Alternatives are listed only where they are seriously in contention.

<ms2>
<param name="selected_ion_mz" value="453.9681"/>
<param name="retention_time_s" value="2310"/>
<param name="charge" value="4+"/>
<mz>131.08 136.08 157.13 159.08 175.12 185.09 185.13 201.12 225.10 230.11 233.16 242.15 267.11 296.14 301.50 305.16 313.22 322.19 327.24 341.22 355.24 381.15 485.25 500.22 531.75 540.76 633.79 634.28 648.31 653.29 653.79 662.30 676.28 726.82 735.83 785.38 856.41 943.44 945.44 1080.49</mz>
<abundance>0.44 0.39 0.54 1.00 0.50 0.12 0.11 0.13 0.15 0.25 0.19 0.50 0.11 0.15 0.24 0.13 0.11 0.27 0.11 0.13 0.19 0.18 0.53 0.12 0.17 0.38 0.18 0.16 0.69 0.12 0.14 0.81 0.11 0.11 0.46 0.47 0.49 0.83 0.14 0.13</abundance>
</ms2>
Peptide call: TGAIFGGEHSAHYYFR
Conf.: firm, 99%
Modified residues: none; Molecular formula: C84H113N23O23; Monoisotopic mass: 1811.8380 Da; Precursor error: +2.9 ppm; Bond coverage: 13 of 15; Protein: Phosphomannomutase/phosphoglucomutase (OGH68_13780, A0ABY6I626); Residues: 319-334; Measured neutral mass: 1811.843 Da; Order not shown by the fragments: T1-G2, G7-E8
Assigned peaks: [(131.08, "a2"), (136.08, "imm(Y)"), (157.13, "int AI-CO"), (159.08, "b2"), (175.12, "y1"), (185.13, "int AI"), (225.10, "int HS"), (230.11, "b3"), (242.15, "int GAI"), (267.11, "int EH"), (296.14, "int HSA"), (305.16, "y2-NH3"), (322.19, "y2"), (381.15, "int GGEH"), (485.25, "y3"), (531.75, "y8-H2O++"), (540.76, "y8++"), (633.79, "y10++"), (648.31, "y4"), (653.29, "y11-H2O++"), (653.79, "y11-H2O++ isotope"), (662.30, "y11++"), (726.82, "y12-H2O++"), (735.83, "y12++"), (785.38, "y5"), (856.41, "y6"), (943.44, "y7"), (1080.49, "y8")]

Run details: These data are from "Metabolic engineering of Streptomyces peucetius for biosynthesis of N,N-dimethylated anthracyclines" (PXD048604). The sample is from Streptomyces peucetius subsp. caesius. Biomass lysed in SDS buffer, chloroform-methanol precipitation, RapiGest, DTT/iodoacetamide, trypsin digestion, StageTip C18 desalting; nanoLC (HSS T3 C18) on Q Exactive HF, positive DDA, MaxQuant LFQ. Digestion protease: trypsin. Mass spectrometer Q Exactive HF, fragmentation HCD.